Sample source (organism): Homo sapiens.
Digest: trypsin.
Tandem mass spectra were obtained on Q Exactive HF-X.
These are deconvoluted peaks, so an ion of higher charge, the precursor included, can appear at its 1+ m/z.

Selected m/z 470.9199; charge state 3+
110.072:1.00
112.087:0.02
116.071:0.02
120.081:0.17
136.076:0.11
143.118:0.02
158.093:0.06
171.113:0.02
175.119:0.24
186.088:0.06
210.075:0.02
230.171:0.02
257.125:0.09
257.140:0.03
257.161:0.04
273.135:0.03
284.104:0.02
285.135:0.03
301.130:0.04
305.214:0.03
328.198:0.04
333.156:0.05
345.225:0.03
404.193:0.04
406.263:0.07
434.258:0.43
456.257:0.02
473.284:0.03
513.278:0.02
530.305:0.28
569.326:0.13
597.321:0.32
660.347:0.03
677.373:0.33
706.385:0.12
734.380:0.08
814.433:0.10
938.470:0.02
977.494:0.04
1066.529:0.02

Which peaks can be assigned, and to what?
H immonium	110.07
R-NH3 immonium	112.09
F immonium	120.08
Y immonium	136.08
internal AV-CO	143.12
y1-NH3	158.09
internal AV	171.11
y1	175.12
internal GQ	186.09
internal GQA	257.13
y5-NH3(2+)	257.14
y2-NH3	257.16
internal YH-CO	273.14
internal HF	285.14
internal YH	301.13
tag ion	305.21
y3-NH3	328.20
internal FGQ	333.16
y3	345.23
internal FGQA	404.19
a1	406.26
b1	434.26
y4-NH3	456.26
y4	473.28
y5-NH3	513.28
y5	530.31
a2	569.33
b2	597.32
y6-NH3	660.35
y6	677.37
a3	706.39
b3	734.38
y7	814.43
b5	938.47
y8	977.49
b6	1066.53

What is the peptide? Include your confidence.
* (tmtpro)-EYHFGQAVR (confidence 0.99)

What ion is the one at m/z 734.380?
The ion b3 accounts for m/z 734.380: the first 3 residues (EYH), charge 1+.